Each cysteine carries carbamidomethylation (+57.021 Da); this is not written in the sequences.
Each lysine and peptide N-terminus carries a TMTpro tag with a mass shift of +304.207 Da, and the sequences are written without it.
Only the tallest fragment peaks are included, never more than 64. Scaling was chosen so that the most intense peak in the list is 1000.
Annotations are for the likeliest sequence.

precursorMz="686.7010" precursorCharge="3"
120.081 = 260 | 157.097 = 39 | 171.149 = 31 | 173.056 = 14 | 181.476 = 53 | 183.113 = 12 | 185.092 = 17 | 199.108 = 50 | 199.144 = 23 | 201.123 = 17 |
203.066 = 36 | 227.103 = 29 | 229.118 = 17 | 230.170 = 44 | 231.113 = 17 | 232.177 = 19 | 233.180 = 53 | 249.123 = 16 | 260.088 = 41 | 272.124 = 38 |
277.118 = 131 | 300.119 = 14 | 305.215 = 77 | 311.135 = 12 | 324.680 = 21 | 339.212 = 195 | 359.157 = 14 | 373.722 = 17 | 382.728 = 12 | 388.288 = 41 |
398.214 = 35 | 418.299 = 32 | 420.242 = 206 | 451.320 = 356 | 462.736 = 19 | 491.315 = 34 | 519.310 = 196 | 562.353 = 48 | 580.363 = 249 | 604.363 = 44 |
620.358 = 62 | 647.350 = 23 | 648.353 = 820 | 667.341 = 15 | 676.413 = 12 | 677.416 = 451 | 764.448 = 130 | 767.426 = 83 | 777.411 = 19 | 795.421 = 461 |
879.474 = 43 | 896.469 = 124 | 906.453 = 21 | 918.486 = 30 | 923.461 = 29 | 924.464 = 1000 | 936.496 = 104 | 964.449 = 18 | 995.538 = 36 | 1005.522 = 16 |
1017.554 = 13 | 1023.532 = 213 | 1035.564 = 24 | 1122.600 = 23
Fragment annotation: 924.46 is b5, 648.35 is b3, 795.42 is b4, 677.42 is y3, 451.32 is y1, 120.08 is Imm-F, 580.36 is y2, 1023.53 is b6, 420.24 is b1, 519.31 is b2, 339.21 is y3++, 277.12 is internal EF, 764.45 is y4, 896.47 is a5, 936.50 is y6, 767.43 is a4, 305.22 is cleaved tag, 620.36 is a3, 199.11 is internal PE-CO, 562.35 is y2-H2O, 879.47 is y5, 260.09 is internal GDS, 157.10 is internal VG, 272.12 is internal VGD, 995.54 is a6, 203.07 is internal DS, 491.32 is a2, 171.15 is internal VV-CO, 918.49 is y6-H2O, 227.10 is internal PE, 1035.56 is y7, 1122.60 is b7, 199.14 is internal VV, 906.45 is b5-H2O, 777.41 is b4-H2O, 185.09 is internal SP, 373.72 is y4-H2O++, 201.12 is internal VE-CO, 229.12 is internal VE, 249.12 is internal EF-CO, 1005.52 is b6-H2O, 300.12 is internal DSP, 173.06 is internal GD, 359.16 is internal VGDS, 1017.55 is y7-H2O, 382.73 is y4++
Rank 1: DVEFEVVGDSPEK 99%
Chemical formula: C79[13C]14H146N16[15N]4O31
Monoisotopic mass: 2057.0814 Da
Matched intensity: 92%
Protein match: SUMO-activating enzyme subunit 2 (Uba2, Q9Z1F9)
Protein positions: 539-551
Measured neutral mass: 2057.081 Da
Residues whose order the peaks leave open: none

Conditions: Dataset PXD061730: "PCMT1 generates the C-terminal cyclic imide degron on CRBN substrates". Organisms in this study: Homo sapiens and Mus musculus. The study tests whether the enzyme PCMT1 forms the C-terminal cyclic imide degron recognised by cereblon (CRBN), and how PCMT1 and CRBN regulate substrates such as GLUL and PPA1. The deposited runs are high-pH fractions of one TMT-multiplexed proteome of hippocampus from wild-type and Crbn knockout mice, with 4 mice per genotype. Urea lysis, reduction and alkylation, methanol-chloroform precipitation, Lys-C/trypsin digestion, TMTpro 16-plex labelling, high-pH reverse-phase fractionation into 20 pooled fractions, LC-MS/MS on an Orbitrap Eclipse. Sample conditions: run type: fraction series; material: hippocampus; tmt channels: wild type and Crbn knockout mice (4 each); fraction: 10. For digestion, trypsin was used. Fragmentation: HCD; instrument: Orbitrap Eclipse.